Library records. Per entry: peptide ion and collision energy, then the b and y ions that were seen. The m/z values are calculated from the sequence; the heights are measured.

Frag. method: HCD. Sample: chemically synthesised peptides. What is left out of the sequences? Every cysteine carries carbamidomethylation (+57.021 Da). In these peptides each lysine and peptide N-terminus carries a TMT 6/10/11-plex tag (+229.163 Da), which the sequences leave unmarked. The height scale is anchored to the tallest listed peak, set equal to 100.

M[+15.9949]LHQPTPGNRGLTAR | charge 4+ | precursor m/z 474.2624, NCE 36
175.119 14 y1
246.156 1 y2
314.178 12 b3^2
314.514 5 y9^3
337.209 1 y6^2
347.204 4 y3
377.206 13 b1
378.207 13 b4^2
394.230 2 y7^2
422.741 6 y8^2
460.288 2 y4
471.267 56 y9^2
477.257 1 b6^2
490.290 16 b2
517.309 9 y5
521.791 13 y10^2
570.318 100 y11^2
627.349 21 b3
634.347 8 y12^2
755.407 2 b4
941.528 2 y9

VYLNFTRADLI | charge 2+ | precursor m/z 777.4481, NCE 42
132.102 4 y1
245.186 7 y2
329.239 100 b1
360.213 2 y3
492.302 94 b2
562.327 20 b7^2
587.351 9 y5
605.386 60 b3
655.359 71 b9^2
711.901 4 b10^2
719.429 98 b4
835.467 10 y7
866.497 32 b5
949.510 22 y8
967.545 11 b6
1062.594 15 y9
1225.658 33 y10

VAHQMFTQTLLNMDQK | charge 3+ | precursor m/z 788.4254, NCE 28
329.239 2 b1
333.200 38 b4^2
375.704 4 y4^2
376.276 26 y1
398.720 30 b5^2
400.276 4 b2
432.726 6 y5^2
472.255 32 b6^2
489.268 6 y6^2
504.334 50 y2
522.779 22 b7^2
537.335 16 b3
586.808 50 b8^2
619.361 62 y3
637.332 98 b9^2
665.393 14 b4
693.874 50 b10^2
750.402 82 y4
796.434 14 b5
807.437 32 b12^2
864.445 100 y5
872.957 16 b13^2
930.471 6 b14^2
943.502 14 b6
977.529 62 y6
1044.550 8 b7
1090.613 18 y7
1172.608 6 b8
1191.661 14 y8
1273.656 4 b9
1319.719 6 y9
1386.740 4 b10
1420.767 6 y10
1499.824 2 b11
1567.835 2 y11

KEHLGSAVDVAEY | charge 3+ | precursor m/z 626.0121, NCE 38
182.081 17 y1
358.739 2 b2^2
427.268 10 b3^2
483.810 9 b4^2
512.321 6 b5^2
555.837 11 b6^2
587.428 2 b1
591.356 22 b7^2
640.890 10 b8^2
698.403 100 b9^2
716.471 2 b2
747.938 9 b10^2
783.456 3 b11^2
853.530 1 b3